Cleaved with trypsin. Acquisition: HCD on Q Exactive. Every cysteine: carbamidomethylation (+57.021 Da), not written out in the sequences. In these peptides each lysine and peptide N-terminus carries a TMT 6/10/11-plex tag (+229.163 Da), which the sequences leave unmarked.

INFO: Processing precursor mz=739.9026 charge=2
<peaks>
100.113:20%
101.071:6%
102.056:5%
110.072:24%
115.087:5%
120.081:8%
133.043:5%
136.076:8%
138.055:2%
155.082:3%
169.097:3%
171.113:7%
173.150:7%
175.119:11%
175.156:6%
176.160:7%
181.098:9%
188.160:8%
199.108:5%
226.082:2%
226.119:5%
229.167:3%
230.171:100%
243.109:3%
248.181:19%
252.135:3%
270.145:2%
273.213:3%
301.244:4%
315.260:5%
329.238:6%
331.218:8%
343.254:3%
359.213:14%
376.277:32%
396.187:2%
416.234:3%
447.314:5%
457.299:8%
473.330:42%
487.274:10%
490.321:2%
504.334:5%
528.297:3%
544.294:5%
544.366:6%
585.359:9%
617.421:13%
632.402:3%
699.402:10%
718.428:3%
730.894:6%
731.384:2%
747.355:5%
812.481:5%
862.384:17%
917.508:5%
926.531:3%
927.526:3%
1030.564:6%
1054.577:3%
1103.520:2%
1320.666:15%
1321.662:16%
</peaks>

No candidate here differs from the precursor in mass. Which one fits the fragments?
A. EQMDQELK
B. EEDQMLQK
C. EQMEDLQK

Best fit: C
Looking at matched b and y ions, we get 4 for A, 6 for B and 8 for C.

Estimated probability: 99%
Ions assigned: Imm-Q (101.07), Imm-E (102.06), tag ion (230.17), a1 (331.22), b1 (359.21), y1 (376.28), b2 (487.27), y2 (504.33), y3 (617.42), parent-H2O++ (730.89), parent-NH3++ (731.38), b4 (747.36), b5 (862.38), b7 (1103.52)